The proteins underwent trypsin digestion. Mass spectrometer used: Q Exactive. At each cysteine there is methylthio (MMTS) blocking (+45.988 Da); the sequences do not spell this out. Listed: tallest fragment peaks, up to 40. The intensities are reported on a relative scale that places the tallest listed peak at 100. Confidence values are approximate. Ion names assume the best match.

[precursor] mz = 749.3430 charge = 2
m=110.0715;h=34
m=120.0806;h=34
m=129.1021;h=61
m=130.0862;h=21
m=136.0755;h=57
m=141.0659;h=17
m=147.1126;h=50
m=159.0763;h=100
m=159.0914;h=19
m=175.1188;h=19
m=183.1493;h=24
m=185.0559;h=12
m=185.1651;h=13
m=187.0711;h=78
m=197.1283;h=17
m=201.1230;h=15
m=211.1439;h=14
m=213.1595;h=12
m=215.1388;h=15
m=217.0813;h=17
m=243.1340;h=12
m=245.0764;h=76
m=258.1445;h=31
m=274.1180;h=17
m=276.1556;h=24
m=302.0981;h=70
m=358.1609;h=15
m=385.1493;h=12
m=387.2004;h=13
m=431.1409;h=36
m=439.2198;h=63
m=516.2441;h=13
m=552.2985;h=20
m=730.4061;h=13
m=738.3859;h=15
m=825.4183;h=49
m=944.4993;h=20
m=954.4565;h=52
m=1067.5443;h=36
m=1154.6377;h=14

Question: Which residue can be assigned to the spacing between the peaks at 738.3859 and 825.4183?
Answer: The residue mass of serine (S) is 87.0320, which matches the gap of 87.0324.

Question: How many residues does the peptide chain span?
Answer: The peptide is 12 residues long.

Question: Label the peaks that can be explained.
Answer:
mz,ion
147.11,y1
276.16,y2
439.22,y3
552.30,y4
738.39,y5
825.42,y6
954.46,y7
1067.54,y8
187.07,b2
302.10,b3
431.14,b4
129.10,y1-H2O
130.09,y1-NH3
258.14,y2-H2O
159.08,a2
215.14,int(EL-CO)
217.08,int(ES)
243.13,int(EL)
245.08,int(DE)
274.12,int(SW)
358.16,int(DEL)
387.20,int(SWI)
516.24,int(LESW)
136.08,Y immonium
159.09,W immonium

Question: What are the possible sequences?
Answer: DADELESWIYEK 99%

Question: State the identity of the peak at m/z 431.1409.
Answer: m/z: 431.1409 | Ion: b4 | Description: the first 4 residues (DADE), charge 1+

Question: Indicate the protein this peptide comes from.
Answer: Spectrin alpha chain (LOC103516242, A0A1S3DD98), residues 55 to 66 (shared; other genes: 1).